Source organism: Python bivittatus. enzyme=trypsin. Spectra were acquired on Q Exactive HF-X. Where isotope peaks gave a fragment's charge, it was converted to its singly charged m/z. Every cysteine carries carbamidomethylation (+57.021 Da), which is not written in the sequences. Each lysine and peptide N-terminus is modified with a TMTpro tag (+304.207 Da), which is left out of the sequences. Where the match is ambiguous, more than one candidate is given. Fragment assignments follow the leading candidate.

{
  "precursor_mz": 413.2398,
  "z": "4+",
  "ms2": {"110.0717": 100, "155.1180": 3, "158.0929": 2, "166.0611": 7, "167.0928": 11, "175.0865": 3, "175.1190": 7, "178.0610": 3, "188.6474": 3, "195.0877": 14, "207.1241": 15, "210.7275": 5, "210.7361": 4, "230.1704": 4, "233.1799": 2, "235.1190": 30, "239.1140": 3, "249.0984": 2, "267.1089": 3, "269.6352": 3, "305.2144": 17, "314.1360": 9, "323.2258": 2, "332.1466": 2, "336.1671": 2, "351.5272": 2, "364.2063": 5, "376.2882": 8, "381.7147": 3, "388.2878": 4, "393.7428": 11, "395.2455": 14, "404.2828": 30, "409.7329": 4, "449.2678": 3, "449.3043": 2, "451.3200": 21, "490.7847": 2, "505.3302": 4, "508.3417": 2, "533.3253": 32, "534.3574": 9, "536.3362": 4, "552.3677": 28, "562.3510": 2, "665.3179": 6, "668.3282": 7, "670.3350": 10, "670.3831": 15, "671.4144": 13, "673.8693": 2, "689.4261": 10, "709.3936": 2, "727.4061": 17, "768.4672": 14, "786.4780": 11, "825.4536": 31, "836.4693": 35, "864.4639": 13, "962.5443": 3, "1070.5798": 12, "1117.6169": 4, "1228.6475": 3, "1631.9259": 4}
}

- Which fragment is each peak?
  immonium H 110.0717
int(HG-CO) 167.0928
int(HG) 195.0877
int(HP-CO) 207.1241
int(HP) 235.1190
int(HT) 239.1140
int(EH-H2O) 249.0984
int(EH) 267.1089
cleaved tag 305.2144
int(HGH) 332.1466
int(PHT) 336.1671
b4++ 364.2063
a1 376.2882
y4++ 393.7428
b1 404.2828
y1 451.3200
y6++ 490.7847
a2 505.3302
b2 533.3253
y2-H2O 534.3574
y2 552.3677
b3 670.3831
y3-H2O 671.4144
y3 689.4261
b4-H2O 709.3936
b4 727.4061
y4-H2O 768.4672
y4 786.4780
a5 836.4693
b5 864.4639
y6-H2O 962.5443
y7 1117.6169
y8-H2O 1228.6475

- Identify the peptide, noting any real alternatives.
  VEHGHPHTK
Assignment confidence: firm, 99%
Could also be: nothing close

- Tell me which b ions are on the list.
  b1, b2, b3, b4 and b5.